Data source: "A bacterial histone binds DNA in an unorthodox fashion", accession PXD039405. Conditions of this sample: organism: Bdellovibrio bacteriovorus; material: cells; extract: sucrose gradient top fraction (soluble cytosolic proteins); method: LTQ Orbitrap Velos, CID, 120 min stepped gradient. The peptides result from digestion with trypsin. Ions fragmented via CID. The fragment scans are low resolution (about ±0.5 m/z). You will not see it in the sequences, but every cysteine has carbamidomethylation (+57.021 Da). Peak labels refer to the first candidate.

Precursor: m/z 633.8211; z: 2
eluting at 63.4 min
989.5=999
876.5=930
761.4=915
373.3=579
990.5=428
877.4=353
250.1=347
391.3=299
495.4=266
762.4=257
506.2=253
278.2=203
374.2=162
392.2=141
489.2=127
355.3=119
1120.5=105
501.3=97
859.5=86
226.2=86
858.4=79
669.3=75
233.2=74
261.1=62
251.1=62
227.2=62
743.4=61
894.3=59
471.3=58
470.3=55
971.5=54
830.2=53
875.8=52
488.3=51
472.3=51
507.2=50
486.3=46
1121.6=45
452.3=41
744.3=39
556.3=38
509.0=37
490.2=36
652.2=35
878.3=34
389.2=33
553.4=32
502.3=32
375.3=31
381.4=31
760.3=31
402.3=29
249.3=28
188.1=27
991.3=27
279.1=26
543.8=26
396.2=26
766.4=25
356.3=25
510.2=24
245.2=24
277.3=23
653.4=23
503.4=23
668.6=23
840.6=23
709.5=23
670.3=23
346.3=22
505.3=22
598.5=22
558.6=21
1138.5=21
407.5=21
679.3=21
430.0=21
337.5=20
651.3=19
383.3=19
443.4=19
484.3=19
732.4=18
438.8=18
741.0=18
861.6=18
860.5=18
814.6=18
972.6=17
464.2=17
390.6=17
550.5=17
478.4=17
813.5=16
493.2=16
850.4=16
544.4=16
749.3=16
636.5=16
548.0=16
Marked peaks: a2 at 250.1 | b2-NH3 at 261.1 | b2 at 278.2 | y3-H2O at 355.3 | y3-H2O 13C at 356.3 | y3 at 373.3 | b3 at 391.3 | b4-H2O at 488.3 | b4-NH3 at 489.2 | b4-NH3 13C at 490.2 | y8++ at 495.4 | y4 at 501.3 | y4 13C at 502.3 | b4 at 506.2 | b4 13C at 507.2 | b5-H2O at 651.3 | b5-NH3 at 652.2 | b5 at 669.3 | b5 13C at 670.3 | y6-H2O at 743.4 | y6-H2O 13C at 744.3 | y6 at 761.4 | y6 13C at 762.4 | b6 at 766.4 | y7-H2O at 858.4 | y7-NH3 at 859.5 | y7-NH3 13C at 860.5 | y7 at 876.5 | y7 13C at 877.4 | y8-H2O at 971.5 | y8 at 989.5 | y8 13C at 990.5 | b9 at 1120.5 | b9 13C at 1121.6
Best hit: NYLDYPKPEK
Estimated confidence: almost certain
Theoretical neutral mass: 1265.6292 Da
Precursor error: -1.2 ppm
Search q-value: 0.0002
Residues the ladder does not order: N1-Y2, P8-E9